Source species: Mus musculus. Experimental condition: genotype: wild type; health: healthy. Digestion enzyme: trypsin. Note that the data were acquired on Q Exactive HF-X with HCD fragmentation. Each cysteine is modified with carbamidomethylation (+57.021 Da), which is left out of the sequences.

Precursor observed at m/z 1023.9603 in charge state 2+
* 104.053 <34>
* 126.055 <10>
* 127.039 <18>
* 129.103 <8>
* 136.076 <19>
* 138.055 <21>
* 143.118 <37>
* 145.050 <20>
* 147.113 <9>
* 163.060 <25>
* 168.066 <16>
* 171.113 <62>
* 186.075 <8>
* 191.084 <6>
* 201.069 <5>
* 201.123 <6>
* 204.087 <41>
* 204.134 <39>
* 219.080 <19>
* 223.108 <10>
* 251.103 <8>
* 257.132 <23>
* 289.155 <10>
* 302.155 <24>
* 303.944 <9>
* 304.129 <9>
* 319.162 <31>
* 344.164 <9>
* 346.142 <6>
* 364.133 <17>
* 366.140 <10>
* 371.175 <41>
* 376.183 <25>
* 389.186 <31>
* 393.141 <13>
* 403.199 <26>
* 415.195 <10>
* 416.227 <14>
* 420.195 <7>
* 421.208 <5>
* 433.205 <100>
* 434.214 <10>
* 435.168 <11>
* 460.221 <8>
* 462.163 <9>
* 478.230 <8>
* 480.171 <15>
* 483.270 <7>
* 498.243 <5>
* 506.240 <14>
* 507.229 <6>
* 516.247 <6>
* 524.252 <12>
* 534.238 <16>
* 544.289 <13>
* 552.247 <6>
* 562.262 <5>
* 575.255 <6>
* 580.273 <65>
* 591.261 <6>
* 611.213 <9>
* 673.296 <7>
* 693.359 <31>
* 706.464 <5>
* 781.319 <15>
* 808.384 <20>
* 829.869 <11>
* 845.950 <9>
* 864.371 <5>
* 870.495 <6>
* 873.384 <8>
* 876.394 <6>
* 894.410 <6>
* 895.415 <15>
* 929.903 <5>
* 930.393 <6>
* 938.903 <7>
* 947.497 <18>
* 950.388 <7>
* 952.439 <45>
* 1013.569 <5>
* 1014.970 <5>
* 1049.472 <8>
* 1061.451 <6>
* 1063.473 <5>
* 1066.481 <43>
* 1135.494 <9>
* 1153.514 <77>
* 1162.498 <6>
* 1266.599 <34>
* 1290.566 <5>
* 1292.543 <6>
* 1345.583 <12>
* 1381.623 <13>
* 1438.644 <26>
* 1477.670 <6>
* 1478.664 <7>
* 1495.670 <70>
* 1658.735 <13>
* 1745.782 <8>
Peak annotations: {"147.113": "y1 +K", "204.134": "y2 +G", "319.162": "y3 +N(+0.98)", "376.183": "y4 +G", "433.205": "y5 +G", "580.273": "y6 +F", "693.359": "y7 +L", "808.384": "y8 +D", "895.415": "y9 +S", "952.439": "y10 +G", "1066.481": "y11 +N", "1153.514": "y12 +S", "1266.599": "y13 +L", "1381.623": "y14 +D", "1438.644": "y15 +G", "1495.670": "y16 +G", "1658.735": "y17 +Y", "829.869": "y17(2+)", "873.384": "y18(2+) +S", "938.903": "y19(2+) +M", "171.113": "b2 +AV", "302.155": "b3 +M", "389.186": "b4 +S", "552.247": "b5 +Y", "781.319": "b8 +GGD", "894.410": "b9 +L", "129.103": "y1-18", "1477.670": "y16-18", "929.903": "y19-18(2+)", "930.393": "y19-17(2+)", "371.175": "b4-18", "534.238": "b5-18", "591.261": "b6-18", "876.394": "b9-18", "143.118": "a2", "524.252": "a5", "191.084": "internal MS-28", "201.069": "internal MS-18", "201.123": "internal LS", "219.080": "internal MS", "223.108": "internal SY-28", "251.103": "internal SY", "393.141": "internal YGGD", "104.053": "M immonium", "136.076": "Y immonium", "1478.664": "y16-18 13C"}
Peptide: AVMSYGGDLSNGSDLFGGN(+0.98)GK
Estimated confidence: 99%
Other possibilities: -
Modifications: deamidation on N19
Theoretical neutral mass: 2045.9000 Da
Matched intensity: 65%
Source protein: Keratin, type I cytoskeletal 20 (Krt20, Q9D312)
Protein positions: 58-78
Measured neutral mass: 2045.906 Da